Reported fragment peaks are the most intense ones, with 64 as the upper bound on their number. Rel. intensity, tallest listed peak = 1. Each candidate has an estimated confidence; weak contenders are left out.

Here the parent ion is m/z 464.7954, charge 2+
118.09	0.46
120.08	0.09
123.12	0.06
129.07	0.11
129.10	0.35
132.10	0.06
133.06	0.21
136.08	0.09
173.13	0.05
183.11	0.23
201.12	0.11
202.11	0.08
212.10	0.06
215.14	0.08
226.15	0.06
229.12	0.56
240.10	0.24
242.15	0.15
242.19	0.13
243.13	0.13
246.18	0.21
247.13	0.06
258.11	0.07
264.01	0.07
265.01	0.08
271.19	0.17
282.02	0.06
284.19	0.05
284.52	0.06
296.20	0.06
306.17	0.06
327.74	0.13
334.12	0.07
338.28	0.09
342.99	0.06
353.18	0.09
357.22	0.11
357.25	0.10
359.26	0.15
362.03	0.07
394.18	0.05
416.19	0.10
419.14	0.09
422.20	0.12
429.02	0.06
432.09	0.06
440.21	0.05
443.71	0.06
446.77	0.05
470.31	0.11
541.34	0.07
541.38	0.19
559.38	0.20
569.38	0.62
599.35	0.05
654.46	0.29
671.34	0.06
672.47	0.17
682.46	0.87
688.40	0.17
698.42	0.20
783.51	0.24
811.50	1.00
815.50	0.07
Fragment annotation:
  118.09 y(1) +V
  247.13 y(2) +E
  815.50 y(7)
  201.12 b(2) +LS
  357.22 b(3) +R
  470.31 b(4) +I
  569.38 b(5) +V
  682.46 b(6) +L
  811.50 b(7) +E
  229.12 y(2)-H2O
  183.11 b(2)-H2O
  173.13 a(2)
  541.38 a(5)
  654.46 a(6)
  783.51 a(7)
  215.14 internal-LE-CO
  243.13 internal-LE
Potential peptides:
1. LSRIVLEV, 99%
Modifications: none | Chemical formula: C42H77N11O12 | Precursor mass error: +1.0 ppm | Explained intensity: 51% | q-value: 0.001 | Observed mass: 927.576 Da

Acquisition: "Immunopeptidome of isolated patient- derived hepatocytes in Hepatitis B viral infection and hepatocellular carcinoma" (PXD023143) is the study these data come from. organism=Homo sapiens. There was no protease digestion in this experiment. Instrument used: Orbitrap Fusion Lumos. Fragmentation used: HCD.